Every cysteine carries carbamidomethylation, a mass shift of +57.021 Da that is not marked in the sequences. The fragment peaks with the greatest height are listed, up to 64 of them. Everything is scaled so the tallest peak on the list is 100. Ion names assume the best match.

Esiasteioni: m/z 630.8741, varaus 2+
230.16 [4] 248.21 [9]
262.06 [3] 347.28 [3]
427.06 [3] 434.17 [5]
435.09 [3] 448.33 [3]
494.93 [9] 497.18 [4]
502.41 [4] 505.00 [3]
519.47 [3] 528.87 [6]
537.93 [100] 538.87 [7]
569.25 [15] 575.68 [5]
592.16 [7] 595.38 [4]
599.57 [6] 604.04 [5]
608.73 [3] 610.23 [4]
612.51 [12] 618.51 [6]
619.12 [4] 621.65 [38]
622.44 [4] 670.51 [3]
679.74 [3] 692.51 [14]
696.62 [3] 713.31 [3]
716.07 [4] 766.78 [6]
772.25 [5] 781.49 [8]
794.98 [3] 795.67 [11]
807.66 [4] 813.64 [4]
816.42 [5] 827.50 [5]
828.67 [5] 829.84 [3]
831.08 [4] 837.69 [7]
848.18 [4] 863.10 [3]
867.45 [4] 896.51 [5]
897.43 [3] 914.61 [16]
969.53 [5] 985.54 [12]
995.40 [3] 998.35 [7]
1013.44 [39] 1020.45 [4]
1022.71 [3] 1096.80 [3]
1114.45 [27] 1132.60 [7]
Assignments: y(2) at 248.21 | y(3) at 347.28 | y(4) at 448.33 | y(6) at 692.51 | y(9)^2 at 537.93 | b(5) at 569.25 | b(7) at 813.64 | b(8) at 914.61 | b(9) at 1013.44 | b(10) at 1114.45 | y(2)-H2O at 230.16 | b(7)-H2O at 795.67 | b(8)-H2O at 896.51 | a(9) at 985.54 | precursor-H2O^2 at 621.65
First choice: ADLLRPFTVTK
Match confidence: secure
Alternatives: none in contention
Monoisotopic mass: 1259.7238 Da | Error: +7.8 ppm | Intensity explained: 57% | Order not shown by the fragments: A1-D2, L3-R5, P6-F7

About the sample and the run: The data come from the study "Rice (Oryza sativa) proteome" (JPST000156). organism=Oryza sativa. Experimental condition: material: undifferentiated cultured cells; extract: tryptic digest; fraction: IEF fraction 5. The proteins were cleaved with trypsin. Instrument for these spectra: LTQ Orbitrap. Expect fragment mass errors of up to 0.5 m/z.